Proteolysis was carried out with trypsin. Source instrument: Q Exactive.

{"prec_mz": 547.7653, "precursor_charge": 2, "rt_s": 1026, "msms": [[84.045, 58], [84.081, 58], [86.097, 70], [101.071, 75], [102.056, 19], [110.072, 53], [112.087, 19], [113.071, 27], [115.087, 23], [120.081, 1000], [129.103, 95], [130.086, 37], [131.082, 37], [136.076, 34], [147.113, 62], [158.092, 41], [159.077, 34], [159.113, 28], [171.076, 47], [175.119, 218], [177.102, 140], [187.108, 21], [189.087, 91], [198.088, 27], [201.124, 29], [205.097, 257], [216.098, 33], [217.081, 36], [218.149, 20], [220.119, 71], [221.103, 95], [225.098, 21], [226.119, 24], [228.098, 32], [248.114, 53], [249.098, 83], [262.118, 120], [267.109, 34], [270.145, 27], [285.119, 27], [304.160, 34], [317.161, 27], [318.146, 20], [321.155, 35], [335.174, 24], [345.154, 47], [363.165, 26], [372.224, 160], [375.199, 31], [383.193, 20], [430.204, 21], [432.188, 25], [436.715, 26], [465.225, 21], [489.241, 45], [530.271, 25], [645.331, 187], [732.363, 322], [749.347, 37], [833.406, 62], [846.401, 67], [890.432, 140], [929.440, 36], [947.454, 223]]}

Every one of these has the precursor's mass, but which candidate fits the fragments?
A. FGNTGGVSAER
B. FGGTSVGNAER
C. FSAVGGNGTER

Option B: FGGTSVGNAER.

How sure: very strong
What each peak is:
mz,ion
120.081,imm F
732.363,y7
205.097,b2
947.454,y10
175.119,y1
645.331,y6
890.432,y9
177.102,a2
262.118,b3
189.087,internal-TS
833.406,y8
84.045,imm E-18
345.154,b4-18
171.076,internal-TS-18
489.241,y4
158.092,y1-17
131.082,internal-GT-28
929.440,y10-18
159.077,internal-GT
304.160,y2
216.098,internal-GGT
375.199,y3
159.113,internal-SV-28
198.088,internal-GGT-18
436.715,y9-18(2+)
363.165,b4
432.188,b5-18
335.174,a4
465.225,y10-18(2+)
187.108,internal-SV
102.056,imm E
112.087,imm R-17